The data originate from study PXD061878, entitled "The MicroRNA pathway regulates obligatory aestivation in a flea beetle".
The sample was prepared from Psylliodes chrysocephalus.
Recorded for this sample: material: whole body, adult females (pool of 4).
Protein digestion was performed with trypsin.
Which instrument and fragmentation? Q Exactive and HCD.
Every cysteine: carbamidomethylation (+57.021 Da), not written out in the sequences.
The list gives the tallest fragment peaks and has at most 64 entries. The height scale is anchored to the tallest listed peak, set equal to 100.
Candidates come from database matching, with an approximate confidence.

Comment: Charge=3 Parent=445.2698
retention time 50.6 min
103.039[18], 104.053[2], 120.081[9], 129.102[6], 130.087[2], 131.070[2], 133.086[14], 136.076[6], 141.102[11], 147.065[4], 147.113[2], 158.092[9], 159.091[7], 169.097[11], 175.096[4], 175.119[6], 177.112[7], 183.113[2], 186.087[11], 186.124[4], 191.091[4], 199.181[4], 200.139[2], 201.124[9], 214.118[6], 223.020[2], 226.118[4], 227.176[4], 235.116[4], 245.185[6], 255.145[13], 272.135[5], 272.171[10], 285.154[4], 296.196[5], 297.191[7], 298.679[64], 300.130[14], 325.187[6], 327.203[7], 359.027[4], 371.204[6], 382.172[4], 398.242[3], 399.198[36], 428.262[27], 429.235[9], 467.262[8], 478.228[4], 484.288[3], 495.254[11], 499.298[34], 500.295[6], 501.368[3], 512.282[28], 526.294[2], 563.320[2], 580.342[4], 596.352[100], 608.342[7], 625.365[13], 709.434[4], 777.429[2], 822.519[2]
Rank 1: NANVIIIPAGVPR (confidence 99%)
Mods: none
Elemental formula: C60H104N18O16
Precursor mass error: -0.1 ppm
Share of listed intensity explained: 74%
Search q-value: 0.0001
Protein match: Malate dehydrogenase, mitochondrial (PSYICH_LOCUS1346, A0A9P0CJV0)
Residues: 91-103
Taxon: Psylliodes chrysocephalus
Measured neutral mass: 1332.788 Da
Residues the ladder does not order: N1-A2
Fragment matches:
103.039[18] [?], 104.053[2] [?], 120.081[9] [?], 129.102[6] [?], 130.087[2] [?], 131.070[2] [?], 133.086[14] [?], 136.076[6] [?], 141.102[11] [internal-PA-CO], 147.065[4] [?], 147.113[2] [?], 158.092[9] [a2], 159.091[7] [?], 169.097[11] [internal-PA], 175.096[4] [?], 175.119[6] [y1], 177.112[7] [?], 183.113[2] [?], 186.087[11] [b2], 186.124[4] [y3^2+], 191.091[4] [?], 199.181[4] [internal-II-CO], 200.139[2] [?], 201.124[9] [?], 214.118[6] [internal-NV], 223.020[2] [?], 226.118[4] [internal-PAG], 227.176[4] [internal-II], 235.116[4] [?], 245.185[6] [?], 255.145[13] [y2-NH3], 272.135[5] [a3], 272.171[10] [y2], 285.154[4] [internal-ANV], 296.196[5] [?], 297.191[7] [?], 298.679[64] [y6^2+], 300.130[14] [b3], 325.187[6] [internal-PAGV], 327.203[7] [internal-NVI], 359.027[4] [?], 371.204[6] [a4], 382.172[4] [b4-NH3], 398.242[3] [internal-ANVI], 399.198[36] [b4], 428.262[27] [y4], 429.235[9] [?], 467.262[8] [?], 478.228[4] [?], 484.288[3] [a5], 495.254[11] [b5-NH3], 499.298[34] [y5], 500.295[6] [?], 501.368[3] [?], 512.282[28] [b5], 526.294[2] [?], 563.320[2] [?], 580.342[4] [?], 596.352[100] [y6], 608.342[7] [b6-NH3], 625.365[13] [b6], 709.434[4] [y7], 777.429[2] [?], 822.519[2] [y8]